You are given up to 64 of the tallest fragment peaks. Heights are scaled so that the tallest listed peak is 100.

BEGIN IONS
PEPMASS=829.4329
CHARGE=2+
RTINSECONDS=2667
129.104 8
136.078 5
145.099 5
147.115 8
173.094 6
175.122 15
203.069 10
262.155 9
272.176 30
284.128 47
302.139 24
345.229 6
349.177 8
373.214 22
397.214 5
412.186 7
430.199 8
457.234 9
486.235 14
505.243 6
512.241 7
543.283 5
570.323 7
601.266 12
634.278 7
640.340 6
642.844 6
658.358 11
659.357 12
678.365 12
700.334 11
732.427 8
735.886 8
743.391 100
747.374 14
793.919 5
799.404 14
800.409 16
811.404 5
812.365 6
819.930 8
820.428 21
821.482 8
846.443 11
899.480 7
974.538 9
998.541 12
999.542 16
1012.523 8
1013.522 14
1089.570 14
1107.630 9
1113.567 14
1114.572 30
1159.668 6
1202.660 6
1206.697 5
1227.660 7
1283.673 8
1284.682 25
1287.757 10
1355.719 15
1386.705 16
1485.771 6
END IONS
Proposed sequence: ATPADIDKVIENESR [0.99]
PTMs: none
Formula: C69H116N20O27
Calculated monoisotopic mass: 1656.8319 Da
Mass error: +11.7 ppm
Explained intensity: 36%
Marked peaks:
- a2, 145.099
- b2, 173.094
- y1, 175.122
- y2, 262.155
- int(PAD), 284.128
- int(PADI), 397.214
- y4, 505.243
- int(PADID), 512.241
- int(PADIDK), 640.340
- y13(2+), 743.391
- y6, 747.374
- y14(2+), 793.919
- p-H2O(2+), 820.428
- y7, 846.443
- y8, 974.538
- y9, 1089.570
- y10, 1202.660
- y13, 1485.771
Looks chimeric with: DSVAGLTNVVVDHSDK/2 at m/z 828.43, with y1 147.115, b2 203.069, b3 302.139, y3 349.177, b5 430.199, y4 486.235, b6 543.283, y5 601.266, y6 700.334, y7 799.404, y9 1012.523, y10 1113.567, y12 1283.673

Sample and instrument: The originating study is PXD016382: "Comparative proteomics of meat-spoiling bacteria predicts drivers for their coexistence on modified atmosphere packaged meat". Sample conditions: material: bacterial cells; medium: meat simulation medium; time: exponential growth phase. Digestion was done with trypsin. Acquisition: HCD on Q Exactive HF-X.